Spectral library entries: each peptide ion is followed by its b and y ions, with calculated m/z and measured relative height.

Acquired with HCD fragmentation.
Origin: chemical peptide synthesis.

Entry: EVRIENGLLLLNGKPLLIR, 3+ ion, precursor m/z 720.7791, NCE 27
m=175.119;h=18 [y1]
m=314.177;h=12 [b5^2]
m=455.795;h=15 [y8^2]
m=456.251;h=20 [b8^2]
m=512.337;h=25 [y9^2]
m=512.793;h=47 [b9^2]
m=569.335;h=36 [b10^2]
m=611.424;h=92 [y5]
m=682.898;h=12 [b12^2]
m=711.409;h=27 [b13^2]
m=796.540;h=24 [y7]
m=798.410;h=18 [b7]
m=910.583;h=57 [y8]
m=911.495;h=65 [b8]
m=1023.667;h=29 [y9]
m=1024.579;h=100 [b9]
m=1137.663;h=95 [b10]
m=1250.747;h=34 [b11]

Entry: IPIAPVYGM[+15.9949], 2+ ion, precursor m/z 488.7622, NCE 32
m=166.053;h=100 [y1]
m=211.144;h=24 [b2]
m=223.075;h=82 [y2]
m=324.228;h=13 [b3]
m=386.138;h=19 [y3]
m=395.265;h=22 [b4]
m=582.259;h=8 [y5]
m=591.386;h=20 [b6]

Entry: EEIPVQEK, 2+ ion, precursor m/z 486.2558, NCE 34
m=147.113;h=4 [y1]
m=259.092;h=41 [b2]
m=276.155;h=5 [y2]
m=300.671;h=42 [y5^2]
m=357.213;h=1 [y6^2]
m=372.177;h=1 [b3]
m=404.214;h=17 [y3]
m=469.229;h=1 [b4]
m=503.282;h=16 [y4]
m=600.335;h=100 [y5]
m=713.419;h=11 [y6]
m=842.462;h=1 [y7]

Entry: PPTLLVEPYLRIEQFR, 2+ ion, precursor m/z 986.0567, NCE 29
m=175.119;h=49 [y1]
m=296.160;h=13 [b3]
m=409.245;h=34 [b4]
m=450.246;h=63 [y3]
m=522.329;h=47 [b5]
m=611.341;h=32 [y9^2]
m=621.397;h=40 [b6]
m=675.862;h=12 [y10^2]
m=750.440;h=100 [b7]
m=889.004;h=28 [y14^2]
m=899.001;h=13 [b15^2]
m=937.530;h=53 [y15^2]
m=1221.674;h=60 [y9]
m=1521.868;h=32 [b13]
m=1796.995;h=19 [b15]

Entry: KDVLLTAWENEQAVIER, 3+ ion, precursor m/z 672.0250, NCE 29
m=175.119;h=22 [y1]
m=244.129;h=10 [b2]
m=258.661;h=1 [y4^2]
m=304.162;h=29 [y2]
m=343.198;h=10 [b3]
m=358.208;h=5 [y6^2]
m=417.246;h=67 [y3]
m=422.730;h=1 [y7^2]
m=456.282;h=21 [b4]
m=464.269;h=3 [b8^2]
m=479.751;h=1 [y8^2]
m=516.314;h=62 [y4]
m=528.790;h=3 [b9^2]
m=569.366;h=45 [b5]
m=585.811;h=3 [b10^2]
m=587.351;h=100 [y5]
m=637.312;h=7 [y10^2]
m=650.333;h=13 [b11^2]
m=670.413;h=20 [b6]
m=715.410;h=63 [y6]
m=741.451;h=57 [b7]
m=749.880;h=6 [b13^2]
m=844.452;h=24 [y7]
m=927.530;h=25 [b8]
m=943.486;h=3 [y16^2]
m=958.495;h=44 [y8]
m=1056.572;h=15 [b9]
m=1087.538;h=15 [y9]
m=1170.615;h=5 [b10]
m=1273.617;h=2 [y10]
m=1299.658;h=3 [b11]

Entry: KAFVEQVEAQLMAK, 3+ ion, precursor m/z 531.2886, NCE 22
m=147.113;h=9 [y1]
m=200.139;h=4 [b2]
m=218.150;h=20 [y2]
m=231.641;h=1 [y4^2]
m=288.163;h=6 [b5^2]
m=295.670;h=3 [y5^2]
m=331.189;h=10 [y6^2]
m=347.208;h=5 [b3]
m=349.190;h=18 [y3]
m=352.192;h=42 [b6^2]
m=395.710;h=9 [y7^2]
m=401.727;h=17 [b7^2]
m=445.244;h=15 [y8^2]
m=446.276;h=25 [b4]
m=462.274;h=20 [y4]
m=466.248;h=18 [b8^2]
m=501.766;h=6 [b9^2]
m=509.273;h=6 [y9^2]
m=565.796;h=8 [b10^2]
m=573.795;h=2 [y10^2]
m=575.319;h=34 [b5]
m=590.333;h=26 [y5]
m=622.338;h=8 [b11^2]
m=623.329;h=3 [y11^2]
m=661.370;h=83 [y6]
m=687.858;h=3 [b12^2]
m=703.377;h=100 [b6]
m=723.376;h=4 [b13^2]
m=732.382;h=2 [y13^2]
m=790.413;h=100 [y7]
m=802.446;h=35 [b7]
m=889.481;h=24 [y8]
m=931.488;h=8 [b8]
m=1002.525;h=2 [b9]
m=1017.540;h=1 [y9]
m=1130.584;h=2 [b10]
m=1243.668;h=1 [b11]